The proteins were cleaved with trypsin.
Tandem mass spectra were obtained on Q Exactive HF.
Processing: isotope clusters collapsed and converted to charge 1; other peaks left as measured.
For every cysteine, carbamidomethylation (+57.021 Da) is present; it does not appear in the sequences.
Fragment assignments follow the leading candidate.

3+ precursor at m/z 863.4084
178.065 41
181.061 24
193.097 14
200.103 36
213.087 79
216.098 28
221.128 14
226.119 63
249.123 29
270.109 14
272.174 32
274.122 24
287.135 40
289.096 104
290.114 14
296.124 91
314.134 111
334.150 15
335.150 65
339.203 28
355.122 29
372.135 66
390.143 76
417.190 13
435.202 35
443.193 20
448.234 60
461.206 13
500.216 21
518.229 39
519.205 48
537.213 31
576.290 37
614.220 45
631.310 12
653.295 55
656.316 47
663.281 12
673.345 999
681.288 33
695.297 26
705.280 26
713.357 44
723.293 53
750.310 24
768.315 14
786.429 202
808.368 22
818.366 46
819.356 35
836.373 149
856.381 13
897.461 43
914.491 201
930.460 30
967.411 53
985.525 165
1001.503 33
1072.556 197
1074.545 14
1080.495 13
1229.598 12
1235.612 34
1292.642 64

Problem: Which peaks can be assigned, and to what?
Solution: 335.150 is y2 | 448.234 is y3 | 576.290 is y4 | 673.345 is y5 | 786.429 is y6 | 914.491 is y7 | 985.525 is y8 | 1072.556 is y9 | 1235.612 is y10 | 1292.642 is y11 | 289.096 is b2 | 390.143 is b3 | 537.213 is b4 | 723.293 is b5 | 836.373 is b6 | 656.316 is y5-17 | 897.461 is y7-17 | 372.135 is b3-18 | 519.205 is b4-18 | 705.280 is b5-18 | 818.366 is b6-18 | 819.356 is b6-17 | 695.297 is a5 | 200.103 is internal AQ | 213.087 is internal PD | 221.128 is internal TF-28 | 226.119 is internal PQ | 249.123 is internal TF | 274.122 is internal LC | 287.135 is internal SAQ | 296.124 is internal PDT-18 | 314.134 is internal PDT | 339.203 is internal QLP | 417.190 is internal TFW-18 | 435.202 is internal TFW | 461.206 is internal PDTF | 681.288 is internal PDTFGY

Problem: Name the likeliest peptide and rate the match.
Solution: CQTFWLPDTFGYSAQLPQLCR [99%]